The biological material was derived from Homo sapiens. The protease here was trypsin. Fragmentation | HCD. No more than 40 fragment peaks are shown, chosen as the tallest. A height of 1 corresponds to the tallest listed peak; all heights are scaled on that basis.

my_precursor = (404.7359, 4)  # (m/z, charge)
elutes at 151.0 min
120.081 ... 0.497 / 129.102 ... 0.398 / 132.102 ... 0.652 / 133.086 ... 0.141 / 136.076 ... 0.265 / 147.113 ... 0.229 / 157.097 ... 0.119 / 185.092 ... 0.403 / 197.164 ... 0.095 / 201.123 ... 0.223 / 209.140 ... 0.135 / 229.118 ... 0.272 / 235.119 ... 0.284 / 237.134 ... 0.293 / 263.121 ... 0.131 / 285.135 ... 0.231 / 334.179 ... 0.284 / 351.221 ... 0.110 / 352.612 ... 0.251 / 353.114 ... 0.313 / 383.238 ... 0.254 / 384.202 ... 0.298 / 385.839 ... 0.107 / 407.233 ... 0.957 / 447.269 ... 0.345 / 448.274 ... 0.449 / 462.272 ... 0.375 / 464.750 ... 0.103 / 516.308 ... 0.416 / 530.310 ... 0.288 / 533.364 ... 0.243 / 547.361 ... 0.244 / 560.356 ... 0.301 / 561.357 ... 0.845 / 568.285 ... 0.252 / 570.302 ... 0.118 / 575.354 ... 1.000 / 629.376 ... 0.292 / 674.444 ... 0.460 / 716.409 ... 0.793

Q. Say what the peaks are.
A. 147.113 is y1 +K, 383.238 is y3 +HV, 530.310 is y4 +F, 629.376 is y5 +V, 716.409 is y6 +S, 407.233 is y7++ +P, 464.750 is y8++ +D, 462.272 is b4, 575.354 is b5 +L, 129.102 is y1-H2O, 547.361 is a5, 334.179 is internal LYG, 384.202 is internal VFH, 568.285 is internal PSVFH, 120.081 is Imm-F, 136.076 is Imm-Y

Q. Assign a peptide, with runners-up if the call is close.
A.
  KLYGLLDPSVFHVK	secure

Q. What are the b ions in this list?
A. b4 and b5.